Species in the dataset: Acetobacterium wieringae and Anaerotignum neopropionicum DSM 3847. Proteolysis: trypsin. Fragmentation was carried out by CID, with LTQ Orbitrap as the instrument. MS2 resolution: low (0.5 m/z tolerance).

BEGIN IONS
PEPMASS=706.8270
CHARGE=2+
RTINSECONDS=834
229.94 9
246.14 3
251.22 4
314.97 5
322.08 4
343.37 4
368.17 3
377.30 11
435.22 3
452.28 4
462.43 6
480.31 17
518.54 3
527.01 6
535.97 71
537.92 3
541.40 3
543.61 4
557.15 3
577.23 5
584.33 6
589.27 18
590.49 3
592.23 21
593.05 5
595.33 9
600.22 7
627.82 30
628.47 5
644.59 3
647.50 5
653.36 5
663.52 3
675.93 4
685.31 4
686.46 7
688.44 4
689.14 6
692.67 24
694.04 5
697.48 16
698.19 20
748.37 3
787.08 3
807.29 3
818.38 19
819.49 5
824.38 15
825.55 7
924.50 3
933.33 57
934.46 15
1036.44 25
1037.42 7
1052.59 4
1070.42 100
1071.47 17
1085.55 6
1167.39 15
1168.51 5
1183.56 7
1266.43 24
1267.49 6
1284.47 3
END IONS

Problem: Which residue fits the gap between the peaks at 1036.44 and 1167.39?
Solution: Observed 130.95, residue mass 131.04, matched to methionine (M).

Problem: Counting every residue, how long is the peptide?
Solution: Length: 13 residues.

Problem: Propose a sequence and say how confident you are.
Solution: SAAIHDDNPDMVK [99%]

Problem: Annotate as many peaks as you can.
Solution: 229.94: b3 | 246.14: y2 | 377.30: y3 | 452.28: a5 | 480.31: b5 | 535.97: y9^2+ | 577.23: b6-18 | 589.27: y5 | 592.23: y10^2+ | 595.33: b6 | 627.82: y11^2+ | 685.31: y6-18 | 807.29: b8-17 | 818.38: y7 | 819.49: y7 isotope | 824.38: b8 | 825.55: b8 isotope | 933.33: y8 | 934.46: y8 isotope | 1036.44: b10 | 1037.42: b10 isotope | 1070.42: y9 | 1071.47: y9 isotope | 1167.39: b11 | 1168.51: b11 isotope | 1183.56: y10 | 1266.43: b12 | 1267.49: b12 isotope